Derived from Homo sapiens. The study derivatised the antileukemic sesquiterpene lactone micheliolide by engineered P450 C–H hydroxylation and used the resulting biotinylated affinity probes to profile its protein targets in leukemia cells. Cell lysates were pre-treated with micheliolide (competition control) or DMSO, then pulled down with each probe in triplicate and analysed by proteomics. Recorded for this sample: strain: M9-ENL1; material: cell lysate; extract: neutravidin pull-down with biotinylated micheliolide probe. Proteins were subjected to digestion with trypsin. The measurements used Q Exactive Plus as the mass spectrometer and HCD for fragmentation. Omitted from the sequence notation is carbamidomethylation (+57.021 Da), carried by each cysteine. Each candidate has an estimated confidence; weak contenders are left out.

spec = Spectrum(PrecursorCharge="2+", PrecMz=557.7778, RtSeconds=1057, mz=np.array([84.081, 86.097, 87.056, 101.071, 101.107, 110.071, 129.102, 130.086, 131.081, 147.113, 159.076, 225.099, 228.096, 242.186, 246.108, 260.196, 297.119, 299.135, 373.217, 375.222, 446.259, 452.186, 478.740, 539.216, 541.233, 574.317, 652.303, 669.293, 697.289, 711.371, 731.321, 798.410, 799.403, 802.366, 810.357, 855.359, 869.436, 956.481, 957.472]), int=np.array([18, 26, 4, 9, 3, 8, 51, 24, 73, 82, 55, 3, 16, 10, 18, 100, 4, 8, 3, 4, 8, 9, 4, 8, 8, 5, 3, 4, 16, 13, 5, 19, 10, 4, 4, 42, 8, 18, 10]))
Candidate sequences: {"SASASHQADIK": "99%"}
Modified residues: none
Precursor mass error: -0.4 ppm
Protein: Delta(14)-sterol reductase LBR (LBR, Q14739)
Position in protein: 97-107
Protein's organism: Homo sapiens
Order not shown by the fragments: S1-A2
Peak identities:
Imm-K-17: 84.081
Imm-L/I: 86.097
Imm-Q: 101.071
Imm-K: 101.107
Imm-H: 110.071
y1-18: 129.102
y1-17: 130.086
a2: 131.081
y1: 147.113
b2: 159.076
internal SH: 225.099
b3-18: 228.096
y2-18: 242.186
b3: 246.108
y2: 260.196
b4-18: 299.135
y3: 375.222
y4: 446.259
internal HQAD: 452.186
y9^2+: 478.740
b6: 541.233
y5: 574.317
b7: 669.293
y6: 711.371
y7: 798.410
b9: 855.359
y8: 869.436
y9: 956.481